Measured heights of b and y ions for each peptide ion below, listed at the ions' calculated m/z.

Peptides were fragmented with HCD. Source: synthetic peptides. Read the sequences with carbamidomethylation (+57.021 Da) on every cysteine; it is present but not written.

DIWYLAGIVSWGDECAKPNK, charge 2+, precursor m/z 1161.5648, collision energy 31
147.113 3 = y1+
229.118 14 = b2+
261.156 4 = y2+
358.208 56 = y3+
415.198 100 = b3+
486.303 16 = y4+
557.341 4 = y5+
578.261 66 = b4+
691.345 27 = b5+
717.371 15 = y6+
762.382 15 = b6+
780.877 6 = y14++
816.396 7 = y15++
819.404 40 = b7+
846.414 23 = y7+
932.488 19 = b8+
954.470 5 = y17++
1018.462 46 = y9+
1031.556 5 = b9+
1118.588 5 = b10+
1204.542 19 = y10+
1291.574 52 = y11+
1390.642 57 = y12+
1503.726 7 = y13+
1560.748 31 = y14+
1631.785 26 = y15+

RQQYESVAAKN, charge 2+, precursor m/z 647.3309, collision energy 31
133.061 4 = y1+
261.156 32 = y2+
332.193 16 = y3+
396.685 3 = b6++
403.230 9 = y4+
413.226 3 = b3+
446.220 7 = b7++
481.738 11 = b8++
517.257 4 = b9++
589.330 4 = y6+
705.331 8 = b5+
792.363 15 = b6+
891.432 28 = b7+
962.469 52 = b8+
1033.506 100 = b9+

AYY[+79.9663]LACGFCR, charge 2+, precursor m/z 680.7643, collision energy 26
175.119 11 = y1+
235.108 28 = b2+
335.150 13 = y2+
478.137 100 = b3+
482.218 6 = y3+
539.240 40 = y4+
563.714 4 = y8++
591.221 29 = b4+
645.246 20 = y9++
662.259 16 = b5+
699.270 70 = y5+
770.307 88 = y6+
822.289 5 = b6+
883.391 65 = y7+
1026.379 1 = b8+
1126.421 60 = y8+

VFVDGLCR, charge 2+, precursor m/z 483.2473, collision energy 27
175.119 2 = y1+
247.144 50 = b2+
335.150 3 = y2+
346.213 2 = b3+
360.179 2 = y6++
433.713 3 = y7++
448.234 2 = y3+
461.239 1 = b4+
505.255 31 = y4+
620.282 55 = y5+
719.350 100 = y6+
866.419 19 = y7+

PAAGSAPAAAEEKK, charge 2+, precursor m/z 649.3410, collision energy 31
147.113 12 = y1+
169.097 72 = b2+
240.134 53 = b3+
275.208 11 = y2+
297.156 26 = b4+
384.188 10 = b5+
422.232 7 = y8++
455.225 20 = b6+
533.293 6 = y4+
565.296 16 = y12++
600.815 13 = y13++
604.330 8 = y5+
675.367 9 = y6+
746.404 9 = y7+
843.457 100 = y8+
914.494 27 = y9+
1001.526 17 = y10+
1058.548 40 = y11+
1129.585 51 = y12+
1200.622 19 = y13+

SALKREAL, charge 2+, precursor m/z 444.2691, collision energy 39
132.102 27 = y1+
159.076 43 = b2+
203.139 3 = y2+
278.682 2 = b5++
308.692 16 = y5++
343.203 5 = b6++
365.235 48 = y6++
378.722 9 = b7++
400.753 28 = y7++
488.283 29 = y4+
556.357 4 = b5+
616.378 100 = y5+
729.462 79 = y6+
800.499 6 = y7+

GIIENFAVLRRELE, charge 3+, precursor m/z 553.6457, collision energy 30
171.113 8 = b2+
284.197 2 = b3+
493.293 2 = y8++
566.827 4 = y9++
623.849 30 = y10++
688.370 70 = y11++
744.912 100 = y12++

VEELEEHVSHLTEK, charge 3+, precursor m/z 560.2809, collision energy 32
147.113 21 = y1+
229.118 78 = b2+
276.155 16 = y2+
314.177 1 = y5++
357.693 1 = y6++
358.161 12 = b3+
377.203 34 = y3+
407.227 2 = y7++
475.756 24 = y8++
490.287 16 = y4+
540.278 20 = y9++
604.799 30 = y10++
627.346 12 = y5+
661.341 49 = y11++
714.378 46 = y6+
725.862 100 = y12++
766.865 1 = b13++
790.384 83 = y13++
813.446 29 = y7+
866.389 6 = b7+
950.505 22 = y8+
1079.548 11 = y9+
1208.591 8 = y10+
1321.675 2 = y11+

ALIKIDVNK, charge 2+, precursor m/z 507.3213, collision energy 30
147.113 37 = y1+
185.128 73 = b2+
261.156 31 = y2+
298.213 17 = b3+
358.719 20 = y6++
360.224 35 = y3+
415.261 57 = y7++
426.307 5 = b4+
471.803 21 = y8++
475.251 26 = y4+
539.392 16 = b5+
588.335 81 = y5+
654.419 32 = b6+
716.430 100 = y6+
753.487 15 = b7+
829.514 70 = y7+
867.530 7 = b8+
942.598 2 = y8+